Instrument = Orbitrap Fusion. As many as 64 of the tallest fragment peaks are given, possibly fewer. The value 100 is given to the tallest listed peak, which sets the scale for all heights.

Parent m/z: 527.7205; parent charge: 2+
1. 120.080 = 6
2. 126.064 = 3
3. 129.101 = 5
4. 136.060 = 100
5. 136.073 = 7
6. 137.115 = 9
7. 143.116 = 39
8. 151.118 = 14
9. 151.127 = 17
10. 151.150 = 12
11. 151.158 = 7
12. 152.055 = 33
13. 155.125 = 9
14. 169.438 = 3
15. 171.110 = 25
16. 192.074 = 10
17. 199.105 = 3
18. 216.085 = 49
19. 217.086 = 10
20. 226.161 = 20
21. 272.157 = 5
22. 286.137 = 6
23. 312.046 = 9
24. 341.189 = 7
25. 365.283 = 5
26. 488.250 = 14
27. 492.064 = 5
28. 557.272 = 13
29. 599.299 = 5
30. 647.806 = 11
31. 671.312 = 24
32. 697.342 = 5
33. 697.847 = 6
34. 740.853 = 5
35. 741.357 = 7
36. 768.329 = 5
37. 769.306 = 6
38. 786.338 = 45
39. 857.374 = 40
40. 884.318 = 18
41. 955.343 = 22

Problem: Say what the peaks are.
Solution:
155.125,y1
226.161,y2
341.189,y3
488.250,y4
769.306,y6
884.318,y7
955.343,y8
171.110,b2
286.137,b3
137.115,y1-18
557.272,y5-98
671.312,y6-98
786.338,y7-98
857.374,y8-98
143.116,a2
120.080,F immonium

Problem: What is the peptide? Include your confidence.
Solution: VADNS[+79.9663]FDAK[+8.0142]
Reliability: firm, 99%
Runners-up: -